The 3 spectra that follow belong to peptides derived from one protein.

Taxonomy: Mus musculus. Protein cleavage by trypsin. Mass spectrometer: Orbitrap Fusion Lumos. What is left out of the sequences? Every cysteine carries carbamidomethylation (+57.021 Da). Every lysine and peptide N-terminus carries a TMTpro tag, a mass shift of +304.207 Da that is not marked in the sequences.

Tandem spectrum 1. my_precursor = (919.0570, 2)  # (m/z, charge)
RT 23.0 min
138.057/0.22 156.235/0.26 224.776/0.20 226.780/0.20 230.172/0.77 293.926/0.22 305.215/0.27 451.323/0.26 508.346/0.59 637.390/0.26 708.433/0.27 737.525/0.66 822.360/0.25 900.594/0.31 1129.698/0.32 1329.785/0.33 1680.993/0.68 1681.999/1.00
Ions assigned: 451.323 = y1, 508.346 = y2, 637.390 = y3, 708.433 = y4, 737.525 = b1, 900.594 = b2, 1129.698 = b4, 1329.785 = b6
Interpretation: KYTQAEGK (confidence 0.99)

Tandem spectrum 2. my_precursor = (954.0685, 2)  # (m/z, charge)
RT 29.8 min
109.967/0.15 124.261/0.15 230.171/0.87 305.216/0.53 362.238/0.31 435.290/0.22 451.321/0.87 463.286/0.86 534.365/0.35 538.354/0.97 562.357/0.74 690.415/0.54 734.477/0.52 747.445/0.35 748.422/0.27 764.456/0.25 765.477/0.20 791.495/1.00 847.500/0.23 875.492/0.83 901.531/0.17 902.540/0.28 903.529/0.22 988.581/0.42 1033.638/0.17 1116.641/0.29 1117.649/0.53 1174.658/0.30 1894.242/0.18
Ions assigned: 451.321 = y1, 538.354 = y2, 734.477 = y4, 791.495 = y5, 362.238 = b1, 463.286 = b2, 562.357 = b3, 690.415 = b4, 747.445 = b5, 875.492 = b6, 988.581 = b7, 1116.641 = b8, 902.540 = y6-NH3, 764.456 = y12-H2O^2+, 435.290 = a2, 534.365 = a3, 847.500 = a6, 305.216 = tag ion
Interpretation: GTVQGQLQGPVSK (confidence 0.99)

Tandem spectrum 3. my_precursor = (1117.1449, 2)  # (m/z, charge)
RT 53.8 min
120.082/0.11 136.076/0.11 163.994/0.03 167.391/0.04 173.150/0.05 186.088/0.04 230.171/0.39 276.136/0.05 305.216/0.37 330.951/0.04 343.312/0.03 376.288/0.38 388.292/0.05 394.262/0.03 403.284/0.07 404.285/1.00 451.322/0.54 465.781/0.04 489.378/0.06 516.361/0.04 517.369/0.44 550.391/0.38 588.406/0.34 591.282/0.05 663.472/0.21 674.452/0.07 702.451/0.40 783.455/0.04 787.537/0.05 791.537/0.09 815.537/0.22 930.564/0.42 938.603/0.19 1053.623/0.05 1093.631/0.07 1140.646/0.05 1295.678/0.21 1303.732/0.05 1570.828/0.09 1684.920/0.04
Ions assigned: 451.322 = y1, 550.391 = y2, 663.472 = y3, 791.537 = y4, 938.603 = y5, 1053.623 = y6, 1303.732 = y8, 404.285 = b1, 517.369 = b2, 588.406 = b3, 702.451 = b4, 815.537 = b5, 930.564 = b6, 1093.631 = b7, 1295.678 = b9, 1570.828 = b11, 376.288 = a1, 489.378 = a2, 674.452 = a4, 787.537 = a5, 186.088 = int(AN), 276.136 = int(FQ), 120.082 = imm(F), 136.076 = imm(Y), 305.216 = tag ion
Interpretation: VIANLDYSDFQIVK (confidence 0.99)

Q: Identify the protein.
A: Acylphosphatase-1 (Acyp1, P56376).

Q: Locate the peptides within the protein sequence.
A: KYTQAEGK (25-32), GTVQGQLQGPVSK (46-58), VIANLDYSDFQIVK (86-99).

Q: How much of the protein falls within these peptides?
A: They account for 35 of the protein's 99 residues (35%).